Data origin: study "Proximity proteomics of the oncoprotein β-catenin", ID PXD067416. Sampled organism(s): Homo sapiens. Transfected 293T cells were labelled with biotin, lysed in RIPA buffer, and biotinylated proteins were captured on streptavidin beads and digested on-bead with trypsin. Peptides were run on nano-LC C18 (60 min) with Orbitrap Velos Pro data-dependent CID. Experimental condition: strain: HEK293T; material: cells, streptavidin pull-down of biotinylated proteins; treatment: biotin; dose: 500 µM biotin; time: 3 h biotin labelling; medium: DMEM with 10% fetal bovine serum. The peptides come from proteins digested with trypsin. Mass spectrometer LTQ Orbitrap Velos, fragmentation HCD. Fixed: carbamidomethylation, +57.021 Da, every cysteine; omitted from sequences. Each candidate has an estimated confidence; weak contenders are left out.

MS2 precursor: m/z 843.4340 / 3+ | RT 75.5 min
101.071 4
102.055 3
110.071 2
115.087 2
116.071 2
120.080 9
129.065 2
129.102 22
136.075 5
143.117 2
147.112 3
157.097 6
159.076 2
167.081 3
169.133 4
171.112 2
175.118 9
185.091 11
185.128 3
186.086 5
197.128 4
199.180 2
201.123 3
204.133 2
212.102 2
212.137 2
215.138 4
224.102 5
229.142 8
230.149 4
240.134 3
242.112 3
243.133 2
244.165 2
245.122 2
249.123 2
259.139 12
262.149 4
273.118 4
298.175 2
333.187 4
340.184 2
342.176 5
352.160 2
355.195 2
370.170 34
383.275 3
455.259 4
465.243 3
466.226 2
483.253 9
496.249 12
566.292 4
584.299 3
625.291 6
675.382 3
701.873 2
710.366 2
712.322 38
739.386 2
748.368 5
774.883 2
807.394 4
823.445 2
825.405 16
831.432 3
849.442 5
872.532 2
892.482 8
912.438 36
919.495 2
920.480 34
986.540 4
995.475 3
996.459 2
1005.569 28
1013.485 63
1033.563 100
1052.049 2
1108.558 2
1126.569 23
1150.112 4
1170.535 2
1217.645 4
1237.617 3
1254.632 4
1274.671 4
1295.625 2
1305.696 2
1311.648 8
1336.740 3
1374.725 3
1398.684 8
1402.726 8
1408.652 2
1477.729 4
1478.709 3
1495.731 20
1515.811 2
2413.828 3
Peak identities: 101.07 immonium Q; 102.06 immonium E; 136.08 immonium Y; 157.10 int. PS-28; 159.08 int. SA; 167.08 int. PS-18; 175.12 y(1); 185.09 int. PS; 185.13 int. AL; 186.09 int. GQ; 197.13 int. LT-18; 199.18 a(2); 201.12 int. SL; 215.14 int. LT; 224.10 int. PSG-18; 242.11 int. PSG; 245.12 y(2)-17; 262.15 y(2); 273.12 int. SGQ; 298.18 int. LPS; 333.19 y(3); 355.20 int. LPSG; 370.17 int. PSGQ; 383.28 b(3); 483.25 int. PSGQL; 496.25 y(4); 584.30 int. PSGQLT; 625.29 y(5); 675.38 b(5); 701.87 b(13)^2; 712.32 y(6); 748.37 y(14)^2; 807.39 y(7)-18; 825.41 y(7); 831.43 b(7)-18; 849.44 b(7); 892.48 a(8); 912.44 y(8); 920.48 b(8); 995.48 y(9)-18; 996.46 y(9)-17; 1005.57 a(9); 1013.49 y(9); 1033.56 b(9); 1108.56 y(10)-18; 1126.57 y(10); 1217.65 b(11); 1254.63 y(11); 1274.67 b(12); 1311.65 y(12); 1374.73 a(13); 1398.68 y(13); 1402.73 b(13); 1477.73 y(14)-18; 1478.71 y(14)-17; 1495.73 y(14); 1515.81 b(14)
Top candidate: LLRYESSALPSGQLTSLSEYASR
ID confidence: very strong
Runners-up: nothing close
PTMs: none
Formula: C110H178N30O38
Theoretical neutral mass: 2527.2918 Da
Bonds covered: 18 of 22
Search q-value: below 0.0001
Organism: Homo sapiens
Measured neutral mass: 2527.280 Da